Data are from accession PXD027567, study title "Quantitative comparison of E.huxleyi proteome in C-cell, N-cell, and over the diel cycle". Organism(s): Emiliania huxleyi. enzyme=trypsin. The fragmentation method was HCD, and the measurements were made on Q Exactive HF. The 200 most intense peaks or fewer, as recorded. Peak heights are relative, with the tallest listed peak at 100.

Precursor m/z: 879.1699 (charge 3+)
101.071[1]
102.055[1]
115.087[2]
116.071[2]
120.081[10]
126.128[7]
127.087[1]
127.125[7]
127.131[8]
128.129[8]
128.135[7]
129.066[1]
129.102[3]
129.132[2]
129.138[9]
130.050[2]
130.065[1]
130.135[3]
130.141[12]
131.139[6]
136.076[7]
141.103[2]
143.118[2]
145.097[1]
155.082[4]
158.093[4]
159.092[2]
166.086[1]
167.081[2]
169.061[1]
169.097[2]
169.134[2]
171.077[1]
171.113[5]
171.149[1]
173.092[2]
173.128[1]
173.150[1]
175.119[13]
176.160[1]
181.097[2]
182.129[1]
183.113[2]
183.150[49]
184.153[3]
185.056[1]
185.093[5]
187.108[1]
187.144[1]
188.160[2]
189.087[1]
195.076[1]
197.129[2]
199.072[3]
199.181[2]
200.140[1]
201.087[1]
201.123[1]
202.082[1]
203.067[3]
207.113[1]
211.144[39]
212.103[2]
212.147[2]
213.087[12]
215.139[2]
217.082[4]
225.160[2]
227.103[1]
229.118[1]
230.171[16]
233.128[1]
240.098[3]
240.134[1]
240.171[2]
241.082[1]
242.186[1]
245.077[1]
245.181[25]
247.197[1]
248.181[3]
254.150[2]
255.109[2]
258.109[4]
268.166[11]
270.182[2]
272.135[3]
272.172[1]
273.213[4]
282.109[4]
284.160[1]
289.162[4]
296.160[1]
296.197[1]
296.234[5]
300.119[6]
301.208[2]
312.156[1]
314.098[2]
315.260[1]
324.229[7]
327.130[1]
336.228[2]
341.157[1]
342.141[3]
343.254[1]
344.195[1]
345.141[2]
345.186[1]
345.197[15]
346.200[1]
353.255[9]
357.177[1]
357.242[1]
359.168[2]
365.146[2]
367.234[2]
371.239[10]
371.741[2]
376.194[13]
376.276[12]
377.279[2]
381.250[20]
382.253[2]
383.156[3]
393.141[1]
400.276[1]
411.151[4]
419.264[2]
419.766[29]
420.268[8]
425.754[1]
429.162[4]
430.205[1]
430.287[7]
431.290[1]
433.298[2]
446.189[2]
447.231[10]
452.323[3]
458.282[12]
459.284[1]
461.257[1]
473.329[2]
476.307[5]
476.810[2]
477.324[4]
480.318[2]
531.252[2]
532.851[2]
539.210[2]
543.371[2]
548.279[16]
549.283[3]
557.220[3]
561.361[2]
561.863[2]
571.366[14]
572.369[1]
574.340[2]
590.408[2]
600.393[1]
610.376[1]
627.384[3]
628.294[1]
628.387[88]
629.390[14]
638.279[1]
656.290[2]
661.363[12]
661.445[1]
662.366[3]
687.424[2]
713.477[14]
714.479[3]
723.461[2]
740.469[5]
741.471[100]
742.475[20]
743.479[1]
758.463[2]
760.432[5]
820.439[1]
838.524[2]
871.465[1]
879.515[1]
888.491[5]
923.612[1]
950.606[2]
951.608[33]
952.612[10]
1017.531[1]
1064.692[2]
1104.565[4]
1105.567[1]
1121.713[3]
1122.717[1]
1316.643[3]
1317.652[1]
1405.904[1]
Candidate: (tmt)-DILGIPLIGVVPDSEQVITASNR (very high)
Modifications: a TMT 6/10/11-plex tag on the N-terminus; Molecular formula: C114[13C]4H200N29[15N]O37; Calculated mass: 2634.4795 Da; Precursor error: +3.2 ppm; Intensity explained: 73%; Bond coverage: 20 of 22; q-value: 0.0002; Protein: Putative septum site-determining protein MinD (minD, Q4G386); Residues: 192-214; Precursor neutral mass: 2634.488 Da; Order not fixed by the main ion series: P12-D13
Fragment annotation:
| m/z | ion |
|---|---|
| 101.071 | immonium Q |
| 102.055 | immonium E |
| 126.128 | reporter |
| 127.125 | reporter |
| 127.131 | reporter |
| 128.129 | reporter |
| 128.135 | reporter |
| 129.132 | reporter |
| 129.138 | reporter |
| 130.135 | reporter |
| 130.141 | reporter |
| 131.139 | reporter |
| 143.118 | internal LG-CO |
| 145.097 | internal TA-CO |
| 155.082 | internal TA-H2O |
| 158.093 | y1-NH3+ |
| 169.134 | internal VP-CO |
| 171.113 | internal LG |
| 173.092 | internal TA |
| 175.119 | y1+ |
| 183.150 | internal IP-CO |
| 184.153 | internal IP-CO isotope |
| 185.056 | internal DS-H2O |
| 185.093 | internal PD-CO |
| 187.144 | internal IT-CO |
| 189.087 | internal SE-CO |
| 197.129 | internal VP |
| 199.072 | internal SE-H2O |
| 202.082 | internal SN |
| 203.067 | internal DS |
| 211.144 | internal IP |
| 212.147 | internal IP isotope |
| 213.087 | internal PD |
| 215.139 | internal IT |
| 217.082 | internal SE |
| 230.171 | tag ion |
| 240.098 | internal EQ-H2O |
| 258.109 | internal EQ |
| 268.166 | internal GIP |
| 270.182 | internal IGV |
| 272.135 | y2-NH3+ |
| 282.109 | internal PDS-H2O |
| 289.162 | y2+ |
| 296.197 | internal VVP |
| 300.119 | internal PDS |
| 312.156 | internal VPD |
| 324.229 | internal IPL |
| 327.130 | internal SEQ-H2O |
| 345.141 | internal SEQ |
| 345.197 | b1+ |
| 346.200 | b1+ isotope |
| 357.177 | internal EQV |
| 359.168 | y3-NH3+ |
| 376.194 | y3+ |
| 381.250 | internal LGIP |
| 382.253 | internal LGIP isotope |
| 429.162 | internal PDSE |
| 430.205 | y4-NH3+ |
| 430.287 | a2+ |
| 431.290 | a2+ isotope |
| 447.231 | y4+ |
| 458.282 | b2+ |
| 459.284 | b2+ isotope |
| 480.318 | internal PLIGV |
| 531.252 | y5-NH3+ |
| 543.371 | a3+ |
| 548.279 | y5+ |
| 549.283 | y5+ isotope |
| 557.220 | internal PDSEQ |
| 571.366 | b3+ |
| 572.369 | b3+ isotope |
| 600.393 | a4+ |
| 610.376 | b4-H2O+ |
| 628.387 | b4+ |
| 629.390 | b4+ isotope |
| 656.290 | internal PDSEQV |
| 661.363 | y6+ |
| 662.366 | y6+ isotope |
| 713.477 | a5+ |
| 714.479 | a5+ isotope |
| 723.461 | b5-H2O+ |
| 741.471 | b5+ |
| 742.475 | b5+ isotope |
| 743.479 | b5+ 2nd isotope |
| 760.432 | y7+ |
| 838.524 | b6+ |
| 871.465 | y8-NH3+ |
| 888.491 | y8+ |
| 923.612 | a7+ |
| 951.608 | b7+ |
| 952.612 | b7+ isotope |
| 1017.531 | y9+ |
| 1064.692 | b8+ |
| 1104.565 | y10+ |
| 1105.567 | y10+ isotope |
| 1121.713 | b9+ |
| 1122.717 | b9+ isotope |
| 1316.643 | y12+ |
| 1317.652 | y12+ isotope |